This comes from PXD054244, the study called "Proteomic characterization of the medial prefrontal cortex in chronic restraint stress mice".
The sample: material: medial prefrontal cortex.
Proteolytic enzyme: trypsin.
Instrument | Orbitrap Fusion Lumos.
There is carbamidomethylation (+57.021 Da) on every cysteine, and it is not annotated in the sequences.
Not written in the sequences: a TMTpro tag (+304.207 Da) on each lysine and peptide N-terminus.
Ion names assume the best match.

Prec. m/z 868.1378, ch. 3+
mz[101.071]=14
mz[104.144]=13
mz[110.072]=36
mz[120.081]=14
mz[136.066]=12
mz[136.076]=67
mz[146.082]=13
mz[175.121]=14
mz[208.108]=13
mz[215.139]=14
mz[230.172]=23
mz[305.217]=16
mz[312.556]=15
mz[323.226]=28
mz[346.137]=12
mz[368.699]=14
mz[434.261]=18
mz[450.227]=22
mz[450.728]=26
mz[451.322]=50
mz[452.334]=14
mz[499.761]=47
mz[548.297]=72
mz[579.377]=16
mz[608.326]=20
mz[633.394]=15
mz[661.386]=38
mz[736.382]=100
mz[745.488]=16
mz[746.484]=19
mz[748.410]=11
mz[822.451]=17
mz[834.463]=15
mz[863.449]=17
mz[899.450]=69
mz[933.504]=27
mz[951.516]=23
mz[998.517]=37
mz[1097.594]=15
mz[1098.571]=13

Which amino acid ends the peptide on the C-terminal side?
Lysine [K].

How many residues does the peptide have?
18 residues long.

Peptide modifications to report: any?
No reportable modification.

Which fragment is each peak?
imm Q at 101.071 | imm Y at 136.076 | tag ion at 305.217 | y1 at 451.322 | y2 at 579.377 | b3 at 608.326 | b4 at 736.382 | b5 at 899.450 | y5-H2O at 933.504 | y5 at 951.516 | b6 at 998.517 | b7 at 1097.594

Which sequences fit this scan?
DTSQYVVGELAALENEQK
Match probability: 99%

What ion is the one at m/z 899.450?
Peak at m/z 899.450, assigned b5: the first 5 residues (DTSQY), charge 1+.

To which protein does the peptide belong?
EH domain-binding protein 1 (Ehbp1, Q69ZW3), residues 1069 to 1086.